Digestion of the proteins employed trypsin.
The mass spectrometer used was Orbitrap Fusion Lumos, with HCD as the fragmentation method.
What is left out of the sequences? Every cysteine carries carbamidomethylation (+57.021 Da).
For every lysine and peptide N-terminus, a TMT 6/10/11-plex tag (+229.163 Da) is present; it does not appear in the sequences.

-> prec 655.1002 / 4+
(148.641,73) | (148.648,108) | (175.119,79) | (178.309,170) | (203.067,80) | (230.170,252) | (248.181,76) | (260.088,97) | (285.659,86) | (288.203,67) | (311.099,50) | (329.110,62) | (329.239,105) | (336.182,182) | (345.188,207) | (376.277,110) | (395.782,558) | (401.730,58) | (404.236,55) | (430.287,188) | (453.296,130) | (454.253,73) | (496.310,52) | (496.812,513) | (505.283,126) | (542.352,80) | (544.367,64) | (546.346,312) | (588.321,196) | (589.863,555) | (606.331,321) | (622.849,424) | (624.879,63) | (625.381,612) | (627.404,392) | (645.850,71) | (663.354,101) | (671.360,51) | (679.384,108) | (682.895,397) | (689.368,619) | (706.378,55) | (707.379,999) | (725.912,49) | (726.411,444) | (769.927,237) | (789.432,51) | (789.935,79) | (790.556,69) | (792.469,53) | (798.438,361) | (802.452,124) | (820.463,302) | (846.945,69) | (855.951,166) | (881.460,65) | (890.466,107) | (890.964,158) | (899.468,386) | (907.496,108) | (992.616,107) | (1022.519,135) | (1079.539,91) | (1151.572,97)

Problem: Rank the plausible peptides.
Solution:
* SSTTTISDGSSDASVSDGKK: 99%

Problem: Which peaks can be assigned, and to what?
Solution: b5 707.379, b5-H2O 689.368, y8++ 625.381, y3++ 395.782, y7++ 589.863, y5++ 496.812, y10++ 726.411, y9++ 682.895, y14++ 899.468, y12++ 798.438, b4 606.331, y6++ 546.346, b6 820.463, tag ion 230.170, y11++ 769.927, b4-H2O 588.321, y13++ 855.951, y14-H2O++ isotope 890.964, b8 1022.519, y4++ 453.296, b3 505.283, b6-H2O 802.452, y1 376.277, a5 679.384, b7 907.496, y14-H2O++ 890.466, y5 992.616, internal SDG 260.088, b9 1079.539, internal SD 203.067, y12-H2O++ isotope 789.935, y3 790.556, y13-H2O++ 846.945, b2 404.236, a6 792.469, y12-H2O++ 789.432, y16+++ 671.360

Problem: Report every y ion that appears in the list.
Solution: y1, y3, y4, y5, y6, y7, y8, y9, y10, y11, y12, y13, y14 and y16.